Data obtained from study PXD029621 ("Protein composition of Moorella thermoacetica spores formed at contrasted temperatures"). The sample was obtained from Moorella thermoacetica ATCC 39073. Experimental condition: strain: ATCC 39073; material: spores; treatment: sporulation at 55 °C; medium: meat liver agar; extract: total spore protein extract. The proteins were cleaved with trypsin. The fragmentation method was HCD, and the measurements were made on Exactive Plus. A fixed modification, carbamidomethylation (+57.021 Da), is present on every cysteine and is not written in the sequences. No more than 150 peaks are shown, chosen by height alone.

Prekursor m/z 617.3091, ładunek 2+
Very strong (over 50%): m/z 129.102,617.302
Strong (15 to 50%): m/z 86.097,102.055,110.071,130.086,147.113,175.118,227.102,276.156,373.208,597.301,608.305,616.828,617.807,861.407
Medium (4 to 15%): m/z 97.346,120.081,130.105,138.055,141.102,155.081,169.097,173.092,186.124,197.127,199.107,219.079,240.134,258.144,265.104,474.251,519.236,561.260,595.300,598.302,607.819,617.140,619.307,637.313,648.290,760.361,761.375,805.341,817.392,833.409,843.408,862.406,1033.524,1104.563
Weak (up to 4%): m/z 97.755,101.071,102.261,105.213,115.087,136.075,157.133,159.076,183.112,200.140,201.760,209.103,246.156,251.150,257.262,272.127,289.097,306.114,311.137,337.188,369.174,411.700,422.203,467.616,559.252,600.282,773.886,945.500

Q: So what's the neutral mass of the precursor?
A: 1232.604 Da [(m/z − 1.00728) × 2].

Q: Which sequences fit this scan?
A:
1) VREPDYTPEK - 0.99

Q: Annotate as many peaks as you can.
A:
147.113 → y1
276.156 → y2
373.208 → y3
474.251 → y4
637.313 → y5
597.301 → b5
760.361 → b6
861.407 → b7
129.102 → y1-H2O
130.086 → y1-NH3
258.144 → y2-H2O
619.307 → y5-H2O
559.252 → y9-NH3++
843.408 → b7-H2O
422.203 → b7-H2O++
833.409 → a7
608.305 → precursor-H2O++
102.055 → imm E
136.075 → imm Y
130.105 → y1-H2O M+1
598.302 → b5 M+1
862.406 → b7 M+1

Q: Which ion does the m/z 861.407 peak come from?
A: That peak, m/z 861.407, is b7: the first 7 residues (VREPDYT), charge 1+.

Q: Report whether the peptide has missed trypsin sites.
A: 1 skipped, after R2.

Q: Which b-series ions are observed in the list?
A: b5, b6 and b7.

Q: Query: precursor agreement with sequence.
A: Theoretical m/z = 617.3091, thus error = -0.1 ppm.